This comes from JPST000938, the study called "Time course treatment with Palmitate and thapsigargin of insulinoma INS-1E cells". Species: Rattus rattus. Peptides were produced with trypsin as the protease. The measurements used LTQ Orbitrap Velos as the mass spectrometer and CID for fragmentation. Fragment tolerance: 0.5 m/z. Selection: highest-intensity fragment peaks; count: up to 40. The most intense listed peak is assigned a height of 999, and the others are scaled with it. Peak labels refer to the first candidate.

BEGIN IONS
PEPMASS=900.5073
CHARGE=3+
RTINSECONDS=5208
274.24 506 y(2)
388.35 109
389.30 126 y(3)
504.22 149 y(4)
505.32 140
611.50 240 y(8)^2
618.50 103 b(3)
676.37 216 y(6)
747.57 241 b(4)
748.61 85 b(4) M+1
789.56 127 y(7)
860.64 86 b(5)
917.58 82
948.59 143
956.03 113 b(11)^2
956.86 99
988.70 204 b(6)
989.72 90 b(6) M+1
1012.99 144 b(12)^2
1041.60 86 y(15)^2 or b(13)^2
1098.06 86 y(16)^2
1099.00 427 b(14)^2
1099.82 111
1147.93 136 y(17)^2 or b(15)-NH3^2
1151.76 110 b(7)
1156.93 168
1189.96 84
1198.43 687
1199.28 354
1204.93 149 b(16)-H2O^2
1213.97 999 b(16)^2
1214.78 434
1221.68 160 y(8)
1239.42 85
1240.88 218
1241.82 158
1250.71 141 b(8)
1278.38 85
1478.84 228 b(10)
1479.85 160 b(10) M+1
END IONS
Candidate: (itraq8)-TVLELQYVLDK(itraq8)LGDDDVR
Confidence: high
Could also be: none
PTMs: an iTRAQ 8-plex tag on the N-terminus and an iTRAQ 8-plex tag on K11
Matched intensity: 63%
Backbone bonds with an ion: 13 of 17
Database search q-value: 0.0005
Measured neutral mass: 2698.500 Da
Order taken from the database: T1-V2, L9-D10, G13-D14, V17-R18